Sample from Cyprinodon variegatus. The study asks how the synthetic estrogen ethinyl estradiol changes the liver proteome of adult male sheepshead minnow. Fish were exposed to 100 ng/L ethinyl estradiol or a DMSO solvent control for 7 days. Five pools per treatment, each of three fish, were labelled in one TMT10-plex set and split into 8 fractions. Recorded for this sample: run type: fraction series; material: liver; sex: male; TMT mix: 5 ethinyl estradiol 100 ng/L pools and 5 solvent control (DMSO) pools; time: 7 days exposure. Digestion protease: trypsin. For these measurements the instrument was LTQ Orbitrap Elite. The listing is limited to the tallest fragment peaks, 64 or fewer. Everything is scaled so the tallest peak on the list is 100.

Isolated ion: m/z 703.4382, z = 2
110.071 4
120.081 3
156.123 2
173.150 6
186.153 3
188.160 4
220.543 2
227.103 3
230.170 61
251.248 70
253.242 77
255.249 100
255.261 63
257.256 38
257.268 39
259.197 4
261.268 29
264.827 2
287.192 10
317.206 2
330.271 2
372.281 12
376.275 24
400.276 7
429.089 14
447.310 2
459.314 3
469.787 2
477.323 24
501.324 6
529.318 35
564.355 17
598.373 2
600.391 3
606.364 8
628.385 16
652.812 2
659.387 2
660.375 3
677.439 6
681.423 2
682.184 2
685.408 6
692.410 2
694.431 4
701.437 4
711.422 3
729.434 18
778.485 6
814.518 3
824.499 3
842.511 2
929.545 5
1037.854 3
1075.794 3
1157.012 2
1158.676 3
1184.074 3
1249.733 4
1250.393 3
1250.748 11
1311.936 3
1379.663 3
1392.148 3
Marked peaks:
m/z 376.275: y1 +K(tmt)
m/z 477.323: y2 +T
m/z 564.355: y3 +S
m/z 677.439: y4 +I
m/z 778.485: y5 +T
m/z 287.192: b1 +(tmt)-G
m/z 400.276: b2 +L
m/z 529.318: b3 +E
m/z 628.385: b4 +V
m/z 729.434: b5 +T
m/z 842.511: b6 +I
m/z 929.545: b7 +S
m/z 459.314: y2-H2O
m/z 711.422: b5-H2O
m/z 259.197: a1
m/z 372.281: a2
m/z 501.324: a3
m/z 600.391: a4
m/z 701.437: a5
m/z 814.518: a6
m/z 694.431: precursor-H2O++
m/z 230.170: intact tag
Call: (tmt)-GLEVTISTK(tmt) (very high)
PTMs: a TMT 6/10/11-plex tag on the N-terminus and a TMT 6/10/11-plex tag on K9; Chemical formula: C57[13C]8H114N12[15N]2O19; Theoretical neutral mass: 1404.8594 Da; Mass error: +1.8 ppm; Share of listed intensity explained: 34%; Bond coverage: 8 of 8; Neutral mass: 1404.862 Da; Order taken from the database: none